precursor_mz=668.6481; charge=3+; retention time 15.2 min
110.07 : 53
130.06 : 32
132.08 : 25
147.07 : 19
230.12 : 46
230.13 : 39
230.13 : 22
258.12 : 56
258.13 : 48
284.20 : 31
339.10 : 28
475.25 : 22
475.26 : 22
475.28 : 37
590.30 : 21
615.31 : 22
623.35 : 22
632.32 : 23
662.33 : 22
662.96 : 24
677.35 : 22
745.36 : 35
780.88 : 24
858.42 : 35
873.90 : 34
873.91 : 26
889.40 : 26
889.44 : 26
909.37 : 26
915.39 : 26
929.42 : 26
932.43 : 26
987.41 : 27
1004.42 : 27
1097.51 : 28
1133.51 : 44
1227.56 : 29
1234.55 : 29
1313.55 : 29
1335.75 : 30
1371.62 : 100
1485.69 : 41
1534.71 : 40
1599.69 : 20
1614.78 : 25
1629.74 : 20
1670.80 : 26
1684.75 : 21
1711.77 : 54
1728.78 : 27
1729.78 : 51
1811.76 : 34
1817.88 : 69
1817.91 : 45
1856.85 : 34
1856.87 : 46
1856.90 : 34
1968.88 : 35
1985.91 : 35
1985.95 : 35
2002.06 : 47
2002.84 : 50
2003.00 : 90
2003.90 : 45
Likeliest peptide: WAVLYHTEDTRDQNQQ (confidence 99%)
Mass error: +4.6 ppm
Explained intensity: 40%
Order not fixed by the main ion series: V3-L4, T10-N14
Fragment annotation:
110.07 : 53 = imm(H)
130.06 : 32 = unassigned
132.08 : 25 = unassigned
147.07 : 19 = y1
230.12 : 46 = unassigned
230.13 : 39 = a2
230.13 : 22 = unassigned
258.12 : 56 = b2
258.13 : 48 = unassigned
284.20 : 31 = int. AVL
339.10 : 28 = unassigned
475.25 : 22 = unassigned
475.26 : 22 = unassigned
475.28 : 37 = unassigned
590.30 : 21 = unassigned
615.31 : 22 = b5-18
623.35 : 22 = unassigned
632.32 : 23 = unassigned
662.33 : 22 = unassigned
662.96 : 24 = precursor-17^3
677.35 : 22 = unassigned
745.36 : 35 = unassigned
780.88 : 24 = unassigned
858.42 : 35 = unassigned
873.90 : 34 = y14^2
873.91 : 26 = unassigned
889.40 : 26 = y7
889.44 : 26 = unassigned
909.37 : 26 = unassigned
915.39 : 26 = unassigned
929.42 : 26 = b15^2
932.43 : 26 = unassigned
987.41 : 27 = y8-17
1004.42 : 27 = y8
1097.51 : 28 = b9-18
1133.51 : 44 = y9
1227.56 : 29 = unassigned
1234.55 : 29 = y10
1313.55 : 29 = unassigned
1335.75 : 30 = unassigned
1371.62 : 100 = y11
1485.69 : 41 = unassigned
1534.71 : 40 = y12
1599.69 : 20 = unassigned
1614.78 : 25 = unassigned
1629.74 : 20 = y13-18
1670.80 : 26 = unassigned
1684.75 : 21 = unassigned
1711.77 : 54 = b14-18
1728.78 : 27 = y14-18
1729.78 : 51 = b14
1811.76 : 34 = unassigned
1817.88 : 69 = y15
1817.91 : 45 = unassigned
1856.85 : 34 = unassigned
1856.87 : 46 = unassigned
1856.90 : 34 = unassigned
1968.88 : 35 = unassigned
1985.91 : 35 = unassigned
1985.95 : 35 = unassigned
2002.06 : 47 = unassigned
2002.84 : 50 = unassigned
2003.00 : 90 = unassigned
2003.90 : 45 = precursor

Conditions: The sample was sourced from Homo sapiens. Experimental condition: run type: fraction series; strain: IHW09063; material: HLA-homozygous B lymphoblastoid cells; medium: RPMI with 15% fetal bovine serum and sodium pyruvate; extract: HLA-DQ-bound peptides (SPVL3 antibody affinity eluate); fraction: RP-HPLC fraction 19. Which protease was used? None; the peptides were measured undigested. The instrument in this experiment was TripleTOF 5600.